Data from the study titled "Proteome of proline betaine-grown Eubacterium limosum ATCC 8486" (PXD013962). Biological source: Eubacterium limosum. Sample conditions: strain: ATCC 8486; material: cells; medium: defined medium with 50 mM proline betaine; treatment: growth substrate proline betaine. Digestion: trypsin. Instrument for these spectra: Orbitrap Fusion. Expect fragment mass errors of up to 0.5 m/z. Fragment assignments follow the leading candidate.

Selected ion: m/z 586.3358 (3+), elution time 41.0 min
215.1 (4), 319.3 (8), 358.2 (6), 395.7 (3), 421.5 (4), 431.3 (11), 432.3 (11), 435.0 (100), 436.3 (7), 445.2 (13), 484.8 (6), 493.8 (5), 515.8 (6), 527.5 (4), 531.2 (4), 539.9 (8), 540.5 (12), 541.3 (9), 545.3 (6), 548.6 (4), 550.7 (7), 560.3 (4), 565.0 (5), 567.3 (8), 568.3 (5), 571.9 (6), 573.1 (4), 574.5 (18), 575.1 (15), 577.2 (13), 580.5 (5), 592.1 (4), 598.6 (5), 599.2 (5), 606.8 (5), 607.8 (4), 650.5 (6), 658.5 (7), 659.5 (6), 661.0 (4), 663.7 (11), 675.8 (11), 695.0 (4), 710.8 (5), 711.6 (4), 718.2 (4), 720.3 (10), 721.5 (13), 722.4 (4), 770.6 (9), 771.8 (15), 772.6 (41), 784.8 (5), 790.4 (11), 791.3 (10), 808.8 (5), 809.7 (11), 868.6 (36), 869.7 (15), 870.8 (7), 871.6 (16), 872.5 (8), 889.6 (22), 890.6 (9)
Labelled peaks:
ion	m/z
y3+	319.3
y5+	545.3
y6+	658.5
y8+	868.6
y8++	435.0
y13++	721.5
b2+	215.1
b7+	790.4
b8+	889.6
b8++	445.2
b12++	663.7
b13++	720.3
b14++	770.6
b8-H2O+	871.6
y7+ or y14++	771.8
y8+ isotope	869.7
b8-H2O+ isotope	872.5
b8+ isotope	890.6
Peptide call: TLTPMMDVPIILLTAK (0.99)
Chemical formula: C80H141N17O22S2
Share of listed intensity explained: 48%
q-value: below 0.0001
From protein: Stage 0 sporulation protein A homolog (B2M23_14090, A0AAC9W3T0)
Protein positions: 67-82
Measured neutral mass: 1755.986 Da